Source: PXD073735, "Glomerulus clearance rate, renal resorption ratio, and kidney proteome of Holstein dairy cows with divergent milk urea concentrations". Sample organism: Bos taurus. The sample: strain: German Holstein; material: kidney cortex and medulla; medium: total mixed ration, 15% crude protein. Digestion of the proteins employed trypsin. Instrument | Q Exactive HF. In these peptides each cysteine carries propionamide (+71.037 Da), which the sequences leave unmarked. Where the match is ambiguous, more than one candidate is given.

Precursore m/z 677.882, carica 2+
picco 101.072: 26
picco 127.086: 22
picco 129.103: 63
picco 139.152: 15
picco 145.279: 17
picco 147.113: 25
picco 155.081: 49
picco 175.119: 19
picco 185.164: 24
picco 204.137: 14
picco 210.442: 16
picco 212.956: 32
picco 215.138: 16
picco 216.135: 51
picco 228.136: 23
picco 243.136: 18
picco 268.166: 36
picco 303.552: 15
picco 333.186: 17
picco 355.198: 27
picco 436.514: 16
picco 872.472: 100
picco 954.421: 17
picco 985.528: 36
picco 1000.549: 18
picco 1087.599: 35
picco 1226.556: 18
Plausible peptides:
#1 GPISKPELVGTEK (confidence 0.90)
Modified residues: none
Chemical formula: C60H103N15O20
Monoisotopic mass: 1353.7504 Da
Matched intensity: 53%
Bonds covered: 5 of 12
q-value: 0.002
Source protein: CD2 associated protein (CD2AP, A0A3Q1ME19)
Location: 476-488
Species: Bos taurus
Neutral mass: 1353.749 Da
Order not fixed by the main ion series: G1-P2, P6-E12
Annotated peaks:
  127.086 a2
  129.103 y1-18
  147.113 y1
  155.081 b2
  216.135 SK internal
  268.166 b3
  355.198 b4
  872.472 y8
  1087.599 y10